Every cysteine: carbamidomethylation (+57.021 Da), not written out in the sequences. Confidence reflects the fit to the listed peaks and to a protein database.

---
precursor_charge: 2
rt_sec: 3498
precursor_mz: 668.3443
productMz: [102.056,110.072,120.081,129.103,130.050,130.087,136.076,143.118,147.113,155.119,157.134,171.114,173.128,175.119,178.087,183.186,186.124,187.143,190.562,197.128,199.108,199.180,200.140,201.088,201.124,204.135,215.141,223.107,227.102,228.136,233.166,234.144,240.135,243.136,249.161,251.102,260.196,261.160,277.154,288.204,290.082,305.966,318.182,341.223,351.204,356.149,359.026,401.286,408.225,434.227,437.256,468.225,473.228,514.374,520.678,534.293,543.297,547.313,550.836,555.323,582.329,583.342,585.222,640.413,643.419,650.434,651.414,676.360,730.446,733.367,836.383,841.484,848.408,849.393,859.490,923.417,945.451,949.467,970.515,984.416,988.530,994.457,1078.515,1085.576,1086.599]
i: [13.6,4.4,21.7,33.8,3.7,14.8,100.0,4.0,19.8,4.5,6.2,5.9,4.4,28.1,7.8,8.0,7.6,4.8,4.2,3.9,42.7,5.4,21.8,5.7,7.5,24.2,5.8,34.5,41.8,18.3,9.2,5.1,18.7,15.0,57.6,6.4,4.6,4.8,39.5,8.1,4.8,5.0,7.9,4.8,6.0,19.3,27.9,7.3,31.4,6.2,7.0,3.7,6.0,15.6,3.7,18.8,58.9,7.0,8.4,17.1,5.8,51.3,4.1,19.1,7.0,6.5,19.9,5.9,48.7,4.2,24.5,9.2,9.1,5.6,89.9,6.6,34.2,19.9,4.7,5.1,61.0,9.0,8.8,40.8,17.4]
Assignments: 175.12 [y1 +R] | 288.20 [y2 +I] | 401.29 [y3 +I] | 514.37 [y4 +L] | 643.42 [y5 +E] | 730.45 [y6 +S] | 859.49 [y7 +E] | 988.53 [y8 +E] | 1085.58 [y9 +P] | 543.30 [y9^2+] | 251.10 [b2 +YS] | 841.48 [y7-18] | 970.52 [y8-18] | 534.29 [y9-18^2+] | 223.11 [a2] | 356.15 [PEE internal] | 102.06 [imm(E)] | 136.08 [imm(Y)]
Top candidate: YSPEESELIIR 0.50 / YSPEESEIIIR 0.50
I/L variants: identical fragment masses.

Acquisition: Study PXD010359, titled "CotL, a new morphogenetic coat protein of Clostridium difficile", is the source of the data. organism=Clostridioides difficile 630. Recorded for this sample: strain: 630; material: spores; extract: total spore proteins, urea 8 M. Enzyme: trypsin. Acquisition details: instrument Q Exactive HF, fragmentation HCD.